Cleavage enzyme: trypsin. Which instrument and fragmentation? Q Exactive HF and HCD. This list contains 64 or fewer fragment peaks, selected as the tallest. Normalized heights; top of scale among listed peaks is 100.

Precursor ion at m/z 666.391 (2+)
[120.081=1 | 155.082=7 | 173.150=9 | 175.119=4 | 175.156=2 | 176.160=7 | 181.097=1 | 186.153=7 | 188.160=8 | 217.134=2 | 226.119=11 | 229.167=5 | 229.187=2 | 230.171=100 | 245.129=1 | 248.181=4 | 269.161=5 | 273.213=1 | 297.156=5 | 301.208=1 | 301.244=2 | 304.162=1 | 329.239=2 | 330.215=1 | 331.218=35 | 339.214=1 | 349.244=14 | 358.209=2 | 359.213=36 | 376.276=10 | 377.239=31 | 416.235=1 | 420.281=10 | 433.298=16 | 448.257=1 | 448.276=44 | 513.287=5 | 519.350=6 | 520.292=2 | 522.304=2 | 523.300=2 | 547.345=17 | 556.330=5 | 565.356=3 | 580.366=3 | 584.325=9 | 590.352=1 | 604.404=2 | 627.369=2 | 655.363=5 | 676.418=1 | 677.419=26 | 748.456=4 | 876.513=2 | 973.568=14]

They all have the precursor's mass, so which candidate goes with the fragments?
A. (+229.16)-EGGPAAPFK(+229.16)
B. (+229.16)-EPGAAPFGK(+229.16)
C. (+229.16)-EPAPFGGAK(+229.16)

B; (+229.16)-EPGAAPFGK(+229.16).

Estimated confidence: 0.99
Fragment ions: 120.08: F immonium, 226.12: internal PGA, 230.17: cleaved tag, 297.16: internal PGAA, 331.22: a1, 339.21: y4++, 359.21: b1, 376.28: y1, 433.30: y2, 513.29: b3, 556.33: a4, 580.37: y3, 584.33: b4, 627.37: a5, 655.36: b5, 677.42: y4, 748.46: y5, 876.51: y7, 973.57: y8